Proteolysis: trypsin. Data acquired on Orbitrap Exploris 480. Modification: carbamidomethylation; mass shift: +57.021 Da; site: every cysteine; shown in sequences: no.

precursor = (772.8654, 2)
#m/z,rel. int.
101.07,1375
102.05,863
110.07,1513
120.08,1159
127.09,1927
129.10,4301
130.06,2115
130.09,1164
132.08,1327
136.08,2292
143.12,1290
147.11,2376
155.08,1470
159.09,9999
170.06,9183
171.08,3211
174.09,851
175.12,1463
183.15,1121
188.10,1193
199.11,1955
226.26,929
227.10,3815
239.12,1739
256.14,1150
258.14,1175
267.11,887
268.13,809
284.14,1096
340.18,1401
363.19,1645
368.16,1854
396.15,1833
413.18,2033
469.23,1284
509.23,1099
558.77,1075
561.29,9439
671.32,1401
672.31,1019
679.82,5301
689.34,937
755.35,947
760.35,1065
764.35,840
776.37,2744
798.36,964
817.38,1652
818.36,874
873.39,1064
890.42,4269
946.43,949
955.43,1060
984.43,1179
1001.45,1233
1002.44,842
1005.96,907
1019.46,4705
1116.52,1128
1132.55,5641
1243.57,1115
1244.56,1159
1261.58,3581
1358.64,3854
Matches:
#1 WPELENSQPTSEK [99%]
Formula: C67H101N17O25 | Bond coverage: 10 of 12 | Cleavage: one end was not made by the enzyme | Order not shown by the fragments: P9-T10, S11-E12
Interpreted peaks:
101.07	imm Q
102.05	imm E
129.10	y1-H2O
130.09	y1-NH3
147.11	y1
159.09	imm W
199.11	PT internal
227.10	PE internal
256.14	a2
258.14	y2-H2O
284.14	b2
340.18	PEL internal
363.19	y3
413.18	b3
469.23	PELE internal
561.29	y5
671.32	y12-NH3^2
672.31	y6-NH3
679.82	y12^2
689.34	y6
764.35	p-NH3^2
776.37	y7
873.39	y8-NH3
890.42	y8
984.43	b8
1001.45	y9-H2O
1002.44	y9-NH3
1019.46	y9
1132.55	y10
1243.57	y11-H2O
1244.56	y11-NH3
1261.58	y11
1358.64	y12